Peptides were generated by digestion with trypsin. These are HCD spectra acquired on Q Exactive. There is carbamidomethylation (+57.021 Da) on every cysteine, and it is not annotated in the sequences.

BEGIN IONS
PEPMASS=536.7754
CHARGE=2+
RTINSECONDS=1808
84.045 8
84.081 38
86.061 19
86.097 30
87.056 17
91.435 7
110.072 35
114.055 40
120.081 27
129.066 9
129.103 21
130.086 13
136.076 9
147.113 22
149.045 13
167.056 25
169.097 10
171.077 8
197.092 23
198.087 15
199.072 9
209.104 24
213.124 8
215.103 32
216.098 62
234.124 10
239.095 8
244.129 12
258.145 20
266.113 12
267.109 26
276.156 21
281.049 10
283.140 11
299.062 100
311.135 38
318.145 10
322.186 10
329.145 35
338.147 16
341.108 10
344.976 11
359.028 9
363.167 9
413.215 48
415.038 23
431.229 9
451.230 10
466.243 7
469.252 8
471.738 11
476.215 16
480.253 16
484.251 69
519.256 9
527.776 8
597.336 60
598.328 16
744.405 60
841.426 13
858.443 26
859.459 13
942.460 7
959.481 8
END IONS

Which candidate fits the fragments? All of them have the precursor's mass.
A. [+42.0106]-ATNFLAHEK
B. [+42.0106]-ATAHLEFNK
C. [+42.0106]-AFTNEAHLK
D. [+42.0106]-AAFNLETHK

Choice A ([+42.0106]-ATNFLAHEK). Ion types: b and y; matched: 12 for A, 6 for B, 6 for C and 4 for D.

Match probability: 0.99
Peaks accounted for:
84.045: immonium E-H2O
84.081: immonium K-NH3
86.061: a1+
86.097: immonium L/I
87.056: immonium N
110.072: immonium H
114.055: b1+
120.081: immonium F
129.103: y1-H2O+
130.086: y1-NH3+
147.113: y1+
197.092: b2-H2O+
198.087: internal TN-H2O
209.104: internal AH
215.103: b2+
216.098: internal TN
258.145: y2-H2O+
267.109: internal HE
276.156: y2+
311.135: b3-H2O+
322.186: internal LAH
329.145: b3+
338.147: internal AHE
363.167: internal TNF
413.215: y3+
451.230: internal LAHE
466.243: y4-H2O+
471.738: y8-NH3++
476.215: b4+
480.253: y8++
484.251: y4+
527.776: precursor-H2O++
597.336: y5+
744.405: y6+
841.426: y7-NH3+
858.443: y7+
942.460: y8-NH3+